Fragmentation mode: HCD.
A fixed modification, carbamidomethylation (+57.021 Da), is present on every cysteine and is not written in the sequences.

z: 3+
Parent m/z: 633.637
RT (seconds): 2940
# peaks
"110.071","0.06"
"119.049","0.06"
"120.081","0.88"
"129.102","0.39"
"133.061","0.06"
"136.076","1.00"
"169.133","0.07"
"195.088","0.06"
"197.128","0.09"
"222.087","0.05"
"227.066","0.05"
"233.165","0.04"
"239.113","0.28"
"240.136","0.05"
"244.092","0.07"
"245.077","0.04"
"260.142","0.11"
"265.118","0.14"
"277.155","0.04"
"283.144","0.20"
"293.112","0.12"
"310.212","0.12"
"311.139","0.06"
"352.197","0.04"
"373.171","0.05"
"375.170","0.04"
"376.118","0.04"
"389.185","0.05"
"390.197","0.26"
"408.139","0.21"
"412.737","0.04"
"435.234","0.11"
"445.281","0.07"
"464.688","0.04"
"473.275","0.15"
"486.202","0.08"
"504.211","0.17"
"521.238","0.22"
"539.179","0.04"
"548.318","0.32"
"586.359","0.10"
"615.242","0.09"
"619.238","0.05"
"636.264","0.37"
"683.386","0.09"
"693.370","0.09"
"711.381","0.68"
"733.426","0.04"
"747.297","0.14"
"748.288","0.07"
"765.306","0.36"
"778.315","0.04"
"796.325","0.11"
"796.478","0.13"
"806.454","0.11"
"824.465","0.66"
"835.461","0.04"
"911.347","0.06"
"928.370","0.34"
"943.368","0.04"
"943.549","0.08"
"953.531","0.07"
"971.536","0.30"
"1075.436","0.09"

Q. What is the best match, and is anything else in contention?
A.
* THPVLYLFYEDMKEN: 0.99

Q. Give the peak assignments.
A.
m/z 133.061: y1
m/z 390.197: y3
m/z 521.238: y4
m/z 636.264: y5
m/z 765.306: y6
m/z 928.370: y7
m/z 464.688: y7^2+
m/z 1075.436: y8
m/z 239.113: b2
m/z 435.234: b4
m/z 548.318: b5
m/z 711.381: b6
m/z 824.465: b7
m/z 412.737: b7^2+
m/z 971.536: b8
m/z 244.092: y2-18
m/z 245.077: y2-17
m/z 373.171: y3-17
m/z 504.211: y4-17
m/z 619.238: y5-17
m/z 747.297: y6-18
m/z 911.347: y7-17
m/z 693.370: b6-18
m/z 806.454: b7-18
m/z 953.531: b8-18
m/z 683.386: a6
m/z 169.133: internal PV-28
m/z 197.128: internal PV
m/z 260.142: internal MK
m/z 265.118: internal YE-28
m/z 277.155: internal LY
m/z 283.144: internal FY-28
m/z 293.112: internal YE
m/z 310.212: internal PVL
m/z 311.139: internal FY
m/z 375.170: internal DMK
m/z 376.118: internal EDM
m/z 389.185: internal MKE
m/z 408.139: internal YED
m/z 473.275: internal PVLY
m/z 539.179: internal YEDM
m/z 586.359: internal PVLYL
m/z 733.426: internal PVLYLF
m/z 110.071: Imm-H
m/z 120.081: Imm-F
m/z 136.076: Imm-Y

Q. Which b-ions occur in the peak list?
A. b2, b4, b5, b6, b7 and b8.

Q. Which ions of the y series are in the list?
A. y1, y3, y4, y5, y6, y7 and y8.